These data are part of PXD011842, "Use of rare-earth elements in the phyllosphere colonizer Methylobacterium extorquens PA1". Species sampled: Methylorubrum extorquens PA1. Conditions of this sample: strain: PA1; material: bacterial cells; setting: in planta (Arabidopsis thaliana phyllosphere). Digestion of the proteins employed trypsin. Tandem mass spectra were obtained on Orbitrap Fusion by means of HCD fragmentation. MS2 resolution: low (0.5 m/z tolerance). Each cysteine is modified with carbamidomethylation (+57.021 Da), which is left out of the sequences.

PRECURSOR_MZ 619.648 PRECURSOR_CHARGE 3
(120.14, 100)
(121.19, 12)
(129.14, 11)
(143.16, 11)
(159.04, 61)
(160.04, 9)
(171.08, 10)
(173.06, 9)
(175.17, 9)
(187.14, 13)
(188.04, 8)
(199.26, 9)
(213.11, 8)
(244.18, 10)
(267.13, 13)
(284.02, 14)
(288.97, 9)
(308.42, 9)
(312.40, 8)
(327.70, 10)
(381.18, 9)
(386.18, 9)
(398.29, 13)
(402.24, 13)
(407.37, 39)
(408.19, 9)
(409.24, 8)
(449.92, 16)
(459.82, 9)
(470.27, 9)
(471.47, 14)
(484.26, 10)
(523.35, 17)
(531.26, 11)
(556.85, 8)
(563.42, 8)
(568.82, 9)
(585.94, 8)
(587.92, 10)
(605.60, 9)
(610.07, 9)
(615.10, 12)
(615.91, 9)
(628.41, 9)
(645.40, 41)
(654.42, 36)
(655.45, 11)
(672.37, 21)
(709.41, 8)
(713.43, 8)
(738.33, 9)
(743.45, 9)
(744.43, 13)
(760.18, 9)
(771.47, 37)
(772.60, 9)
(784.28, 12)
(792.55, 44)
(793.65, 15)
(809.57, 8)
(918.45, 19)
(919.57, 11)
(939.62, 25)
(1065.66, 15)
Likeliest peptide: RAEDLSVFFFNEINR, probability 0.99
Formula: C84H125N23O25 | Calculated monoisotopic mass: 1855.9217 Da | Intensity explained: 46% | Bond coverage: 8 of 14
Fragment assignments: {"imm F": 120.14, "a1": 129.14, "y1": 175.17, "b7^2": 386.18, "y3": 402.24, "b8^2": 459.82, "y7^2": 470.27, "y4": 531.26, "y5": 645.40, "b6-H2O": 654.42, "b6-H2O+i": 655.45, "b6": 672.37, "b7": 771.47, "b7+i": 772.60, "y6": 792.55, "y6+i": 793.65, "b8": 918.45, "b8+i": 919.57, "y7": 939.62, "b9": 1065.66}